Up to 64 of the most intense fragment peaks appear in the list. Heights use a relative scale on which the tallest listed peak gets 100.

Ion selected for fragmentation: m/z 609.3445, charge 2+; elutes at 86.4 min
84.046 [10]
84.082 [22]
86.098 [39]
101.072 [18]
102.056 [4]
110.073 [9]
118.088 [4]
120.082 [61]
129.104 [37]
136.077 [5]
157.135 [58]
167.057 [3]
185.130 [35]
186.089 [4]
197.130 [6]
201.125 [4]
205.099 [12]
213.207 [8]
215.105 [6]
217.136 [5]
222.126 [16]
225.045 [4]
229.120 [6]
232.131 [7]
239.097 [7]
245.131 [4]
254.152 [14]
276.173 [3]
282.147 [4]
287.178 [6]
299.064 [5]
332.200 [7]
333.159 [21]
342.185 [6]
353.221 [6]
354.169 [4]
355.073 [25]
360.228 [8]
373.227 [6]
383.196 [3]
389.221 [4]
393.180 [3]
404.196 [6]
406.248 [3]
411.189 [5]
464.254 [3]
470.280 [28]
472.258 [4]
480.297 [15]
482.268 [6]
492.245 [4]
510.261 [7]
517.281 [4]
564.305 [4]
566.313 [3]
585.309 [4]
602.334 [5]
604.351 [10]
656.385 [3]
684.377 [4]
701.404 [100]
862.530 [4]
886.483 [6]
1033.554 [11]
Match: ALFGQPPFKNV, secure
Mass error: +11.5 ppm | Intensity explained: 67% | Bonds covered: 8 of 10 | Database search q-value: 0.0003 | Protein: Isoleucine--tRNA ligase, cytoplasmic (IARS1, P41252) | Location: 577-587 | Organism: Homo sapiens | Neutral mass: 1216.674 Da
Annotated peaks:
118.088: y1
232.131: y2
360.228: y3
604.351: y5
701.404: y6
886.483: y8
1033.554: y9
185.130: b2
332.200: b3
389.221: b4
517.281: b5
215.105: y2-17
684.377: y6-17
157.135: a2
186.089: int(GQ)
205.099: int(FG)
217.136: int(PF-28)
245.131: int(PF)
276.173: int(FK)
333.159: int(FGQ)
342.185: int(PPF)
373.227: int(PFK)
470.280: int(PPFK)
84.046: imm Q-17
84.082: imm K-17
86.098: imm L/I
101.072: imm Q
120.082: imm F

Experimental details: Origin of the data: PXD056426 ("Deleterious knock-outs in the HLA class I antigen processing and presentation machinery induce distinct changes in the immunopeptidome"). organism=Homo sapiens. HLA-I complexes immunoprecipitated with cross-linked W6/32 antibody from 10^8 cells, C18 desalting, iRT spike-in; Easy-nLC 1200 with 450 mm C18 column, 120 min gradient, Q Exactive HF-X, DDA Top20 and DIA. The sample: strain: HAP1; material: cultured cells; extract: HLA class I immunopeptides (W6/32 immunoprecipitation). Enzyme: none (no digestion step). Precursor fragmentation: HCD.